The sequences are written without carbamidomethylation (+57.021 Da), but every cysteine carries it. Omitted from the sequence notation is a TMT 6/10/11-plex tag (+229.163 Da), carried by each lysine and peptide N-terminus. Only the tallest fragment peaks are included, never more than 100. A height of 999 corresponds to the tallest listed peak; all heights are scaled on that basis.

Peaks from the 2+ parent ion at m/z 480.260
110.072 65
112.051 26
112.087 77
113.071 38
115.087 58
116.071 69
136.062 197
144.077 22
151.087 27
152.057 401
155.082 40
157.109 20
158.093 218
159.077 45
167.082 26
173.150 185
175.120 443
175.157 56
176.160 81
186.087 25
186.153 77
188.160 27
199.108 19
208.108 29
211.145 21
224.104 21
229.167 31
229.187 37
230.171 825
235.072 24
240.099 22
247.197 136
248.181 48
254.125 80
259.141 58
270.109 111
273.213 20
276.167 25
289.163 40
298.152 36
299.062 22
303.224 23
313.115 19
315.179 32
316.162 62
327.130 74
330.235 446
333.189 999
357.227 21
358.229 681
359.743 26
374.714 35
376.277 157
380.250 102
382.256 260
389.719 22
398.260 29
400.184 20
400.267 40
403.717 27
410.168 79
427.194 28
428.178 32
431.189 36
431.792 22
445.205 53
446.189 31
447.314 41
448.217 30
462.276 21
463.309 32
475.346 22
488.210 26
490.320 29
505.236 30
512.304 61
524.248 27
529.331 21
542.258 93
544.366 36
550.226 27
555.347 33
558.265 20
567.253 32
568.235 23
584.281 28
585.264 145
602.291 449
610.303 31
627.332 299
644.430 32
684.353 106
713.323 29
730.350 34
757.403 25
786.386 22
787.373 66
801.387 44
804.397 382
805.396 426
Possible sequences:
* QPGN[+0.9840]GTR - very strong, 99%
Elemental formula: C36[13C]4H67N12[15N]O14
Bond coverage: 6 of 6
From protein: Tumor necrosis factor receptor superfamily member 19L (Relt, Q8BX43)
Residues: 153-159
Measured neutral mass: 958.505 Da
Order taken from the database: none
Peak annotations: 112.087: immonium R-NH3; 155.082: int PG; 157.109: y1-H2O+; 158.093: y1-NH3+; 159.077: int GT; 175.120: y1+; 230.171: tag ion; 259.141: y2-NH3+; 270.109: int PGN[+0.9840]; 276.167: y2+; 315.179: y3-H2O+; 316.162: y3-NH3+; 327.130: int PGN[+0.9840]G; 330.235: a1+; 333.189: y3+; 358.229: b1+; 428.178: int PGN[+0.9840]GT; 431.189: y4-NH3+; 448.217: y4+; 488.210: y5-NH3+; 505.236: y5+; 512.304: b3+; 584.281: y6-H2O+; 585.264: y6-NH3+; 602.291: y6+; 610.303: b4-NH3+; 627.332: b4+; 684.353: b5+

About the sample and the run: This sample is of Mus musculus origin.